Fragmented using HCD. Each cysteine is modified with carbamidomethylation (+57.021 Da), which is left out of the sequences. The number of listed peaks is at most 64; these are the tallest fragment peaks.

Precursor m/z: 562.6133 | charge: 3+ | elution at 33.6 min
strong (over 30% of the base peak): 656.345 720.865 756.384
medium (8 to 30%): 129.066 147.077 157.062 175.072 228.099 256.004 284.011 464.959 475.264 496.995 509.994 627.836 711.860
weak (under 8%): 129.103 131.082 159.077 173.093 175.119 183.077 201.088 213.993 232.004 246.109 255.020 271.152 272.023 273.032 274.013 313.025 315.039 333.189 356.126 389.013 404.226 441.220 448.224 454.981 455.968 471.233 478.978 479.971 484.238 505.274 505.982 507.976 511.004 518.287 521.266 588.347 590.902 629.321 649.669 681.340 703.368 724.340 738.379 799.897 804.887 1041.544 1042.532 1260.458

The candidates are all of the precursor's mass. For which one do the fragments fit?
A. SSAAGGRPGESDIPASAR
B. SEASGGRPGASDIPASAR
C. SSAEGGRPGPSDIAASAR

SSAEGGRPGPSDIAASAR, candidate C. Matched ions (b and y): 8 for A, 8 for B and 15 for C.

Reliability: 99%
Interpreted peaks: 131.082 -> internal-SA-CO, 147.077 -> a2, 157.062 -> b2-H2O, 159.077 -> internal-SA, 173.093 -> internal-AE-CO, 175.072 -> b2, 175.119 -> y1, 183.077 -> internal-AE-H2O, 201.088 -> internal-AE, 228.099 -> b3-H2O, 246.109 -> b3, 271.152 -> internal-GGR, 333.189 -> y3, 404.226 -> y4, 475.264 -> y5, 484.238 -> internal-PSDIA, 521.266 -> y11²⁺, 588.347 -> y6, 627.836 -> y13²⁺, 656.345 -> y14²⁺, 703.368 -> y7, 711.860 -> y15-H2O²⁺, 720.865 -> y15²⁺, 724.340 -> b8-H2O, 756.384 -> y16²⁺, 799.897 -> y17²⁺, 1041.544 -> y11